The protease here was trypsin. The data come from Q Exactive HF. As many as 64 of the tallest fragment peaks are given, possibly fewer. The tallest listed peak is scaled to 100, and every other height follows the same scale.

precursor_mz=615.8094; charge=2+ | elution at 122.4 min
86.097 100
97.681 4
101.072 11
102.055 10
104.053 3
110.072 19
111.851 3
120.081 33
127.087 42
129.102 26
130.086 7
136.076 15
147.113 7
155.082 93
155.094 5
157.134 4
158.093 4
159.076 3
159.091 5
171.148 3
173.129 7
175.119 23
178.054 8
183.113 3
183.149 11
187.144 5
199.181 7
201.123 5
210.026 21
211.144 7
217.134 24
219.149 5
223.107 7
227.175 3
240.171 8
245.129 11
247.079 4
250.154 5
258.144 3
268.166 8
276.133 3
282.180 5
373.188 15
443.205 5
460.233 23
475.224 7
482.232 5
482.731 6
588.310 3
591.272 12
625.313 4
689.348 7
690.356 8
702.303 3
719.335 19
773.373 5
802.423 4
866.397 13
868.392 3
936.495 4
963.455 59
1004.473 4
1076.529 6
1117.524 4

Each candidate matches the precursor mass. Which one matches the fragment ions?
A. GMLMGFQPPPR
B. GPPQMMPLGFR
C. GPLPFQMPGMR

Answer: C

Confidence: 0.99
Identified fragments: [(175.119, "y1"), (460.233, "y4"), (591.272, "y5"), (719.335, "y6"), (866.397, "y7"), (963.455, "y8"), (482.232, "y8 2+"), (1076.529, "y9"), (155.082, "b2"), (268.166, "b3"), (158.093, "y1-NH3"), (443.205, "y4-NH3"), (702.303, "y6-NH3"), (250.154, "b3-H2O"), (127.087, "a2"), (240.171, "a3"), (183.149, "int PL-CO"), (211.144, "int PL"), (217.134, "int PF-CO"), (245.129, "int PF"), (276.133, "int FQ"), (373.188, "int PFQ"), (86.097, "imm(L/I)"), (101.072, "imm(Q)"), (104.053, "imm(M)"), (120.081, "imm(F)")]